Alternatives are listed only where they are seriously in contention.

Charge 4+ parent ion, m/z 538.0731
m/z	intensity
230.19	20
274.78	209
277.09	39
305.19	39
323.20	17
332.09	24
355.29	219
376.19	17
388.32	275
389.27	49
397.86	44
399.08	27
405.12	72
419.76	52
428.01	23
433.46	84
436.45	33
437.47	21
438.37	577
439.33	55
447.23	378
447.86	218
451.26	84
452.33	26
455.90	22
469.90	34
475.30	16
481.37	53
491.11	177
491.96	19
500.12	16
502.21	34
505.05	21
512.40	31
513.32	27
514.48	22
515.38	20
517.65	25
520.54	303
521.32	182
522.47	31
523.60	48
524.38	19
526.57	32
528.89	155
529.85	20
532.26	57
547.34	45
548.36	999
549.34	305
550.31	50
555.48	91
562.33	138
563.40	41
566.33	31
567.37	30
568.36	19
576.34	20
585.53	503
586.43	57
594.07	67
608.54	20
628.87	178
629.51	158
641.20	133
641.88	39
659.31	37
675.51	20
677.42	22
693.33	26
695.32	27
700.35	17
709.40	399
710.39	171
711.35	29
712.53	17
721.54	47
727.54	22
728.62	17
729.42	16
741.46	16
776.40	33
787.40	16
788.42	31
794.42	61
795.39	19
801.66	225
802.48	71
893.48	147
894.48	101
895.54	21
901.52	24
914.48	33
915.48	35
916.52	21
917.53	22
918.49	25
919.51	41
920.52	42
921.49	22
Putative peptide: [TMTpro]-TGTETVFEK[TMTpro]PK[TMTpro]
Assignment confidence: 99%
PTMs: a TMTpro tag on the N-terminus, a TMTpro tag on K9 and a TMTpro tag on K11 | Elemental formula: C79[13C]21H164N16[15N]6O28 | Monoisotopic mass: 2148.2612 Da | Explained intensity: 50% | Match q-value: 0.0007 | Protein match: Musculoskeletal embryonic nuclear protein 1 (Mustn1, Q80XX4) | Species: Rattus norvegicus | Observed mass: 2148.263 Da
Fragment assignments: y2++ = 274.78, b6-H2O++ = 438.37, b6++ = 447.23, y1 = 451.26, y1 isotope = 452.33, y3++ = 491.11, b7++ = 520.54, y2 = 548.36, y2 isotope = 549.34, y4++ = 555.48, b8++ = 585.53, y5++ = 628.87, b4 = 693.33, b5 = 794.42, b5 isotope = 795.39, b9++ = 801.66, b6 = 893.48, b6 isotope = 894.48

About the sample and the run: The sample was obtained from Rattus norvegicus. The peptides result from digestion with trypsin. The fragmentation method was CID, and the measurements were made on Orbitrap Fusion Lumos. The fragment scans are low resolution (about ±0.5 m/z).